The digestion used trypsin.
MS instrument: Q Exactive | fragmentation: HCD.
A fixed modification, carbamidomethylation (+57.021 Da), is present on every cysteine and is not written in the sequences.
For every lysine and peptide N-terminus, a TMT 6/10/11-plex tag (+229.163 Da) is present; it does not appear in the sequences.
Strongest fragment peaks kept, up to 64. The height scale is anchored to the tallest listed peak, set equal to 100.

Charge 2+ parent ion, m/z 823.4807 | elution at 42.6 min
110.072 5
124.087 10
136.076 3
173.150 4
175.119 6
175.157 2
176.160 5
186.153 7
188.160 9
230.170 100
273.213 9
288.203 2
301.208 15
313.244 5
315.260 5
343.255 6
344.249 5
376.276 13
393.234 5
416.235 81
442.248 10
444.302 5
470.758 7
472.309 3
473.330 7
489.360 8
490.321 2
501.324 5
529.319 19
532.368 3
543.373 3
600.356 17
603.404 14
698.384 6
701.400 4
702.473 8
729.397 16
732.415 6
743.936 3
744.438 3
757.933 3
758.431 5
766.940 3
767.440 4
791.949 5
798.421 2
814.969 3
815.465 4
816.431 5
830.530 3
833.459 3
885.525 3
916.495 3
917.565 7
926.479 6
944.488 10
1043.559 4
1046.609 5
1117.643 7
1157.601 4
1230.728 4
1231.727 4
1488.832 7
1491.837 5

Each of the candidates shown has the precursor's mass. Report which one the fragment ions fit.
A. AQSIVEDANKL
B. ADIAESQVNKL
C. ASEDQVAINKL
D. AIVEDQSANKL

B fits best. Matched b and y fragment ions: 6 for A, 18 for B, 6 for C and 6 for D.

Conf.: near certain, 99%
What each peak is:
ion	m/z
whole tag	230.170
a1	273.213
b1	301.208
b2	416.235
internal NK	472.309
y2	489.360
a3	501.324
b3	529.319
b4	600.356
y3	603.404
a5	701.400
y4	702.473
b5	729.397
b10^2+	757.933
b10^2+ 13C	758.431
b6-H2O	798.421
precursor-NH3^2+	814.969
precursor-NH3^2+ 13C	815.465
b6	816.431
y5	830.530
a7	916.495
y6	917.565
b7-H2O	926.479
b7	944.488
b8	1043.559
y7	1046.609
y8	1117.643
b9	1157.601
y9	1230.728
y9 13C	1231.727